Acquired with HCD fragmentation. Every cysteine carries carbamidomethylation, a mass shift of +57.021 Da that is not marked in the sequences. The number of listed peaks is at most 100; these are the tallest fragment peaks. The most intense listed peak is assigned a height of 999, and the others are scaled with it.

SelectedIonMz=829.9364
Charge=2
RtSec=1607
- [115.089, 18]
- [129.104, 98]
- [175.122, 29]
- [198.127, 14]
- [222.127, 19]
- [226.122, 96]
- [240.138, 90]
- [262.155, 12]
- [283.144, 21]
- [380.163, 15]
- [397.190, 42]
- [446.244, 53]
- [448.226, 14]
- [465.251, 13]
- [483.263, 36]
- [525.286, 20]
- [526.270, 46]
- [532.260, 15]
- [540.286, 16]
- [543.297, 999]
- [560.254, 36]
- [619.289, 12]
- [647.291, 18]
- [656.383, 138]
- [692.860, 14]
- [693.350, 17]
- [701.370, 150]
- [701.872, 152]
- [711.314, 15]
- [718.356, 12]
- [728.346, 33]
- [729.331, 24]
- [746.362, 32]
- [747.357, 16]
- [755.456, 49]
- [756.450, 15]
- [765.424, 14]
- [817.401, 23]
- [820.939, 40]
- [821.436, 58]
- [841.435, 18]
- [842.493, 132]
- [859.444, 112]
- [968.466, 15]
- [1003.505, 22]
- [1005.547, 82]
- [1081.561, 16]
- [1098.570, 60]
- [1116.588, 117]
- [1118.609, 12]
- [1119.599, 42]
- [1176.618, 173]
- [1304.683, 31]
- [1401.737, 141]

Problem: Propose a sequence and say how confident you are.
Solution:
  EKPQGNYSVIPPSSR (99%)

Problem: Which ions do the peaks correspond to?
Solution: 175.122 [y1], 198.127 [int(PQ-28)], 226.122 [int(PQ)], 240.138 [b2-18], 262.155 [y2], 283.144 [int(PQG)], 397.190 [int(PQGN)], 446.244 [y4], 465.251 [b4-18], 483.263 [b4], 525.286 [y5-18], 526.270 [y5-17], 540.286 [b5], 543.297 [y5], 560.254 [int(PQGNY)], 647.291 [int(PQGNYS)], 656.383 [y6], 692.860 [y13-17^2], 701.370 [y13^2], 701.872 [y13^2 isotope], 755.456 [y7], 765.424 [y14^2], 817.401 [b7], 820.939 [precursor-18^2], 821.436 [precursor-17^2], 842.493 [y8], 1003.505 [b9], 1005.547 [y9], 1098.570 [b10-18], 1116.588 [b10], 1119.599 [y10], 1176.618 [y11], 1304.683 [y12], 1401.737 [y13]

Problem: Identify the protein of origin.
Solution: Zinc finger MYM-type protein 5 (ZMYM5, Q9UJ78), residues 90 to 104.

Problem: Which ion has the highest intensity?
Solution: The peak at m/z 543.297 is the ion y5, which here means the last 5 residues (PPSSR), charge 1+.

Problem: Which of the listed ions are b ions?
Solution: b4, b5, b7, b9 and b10.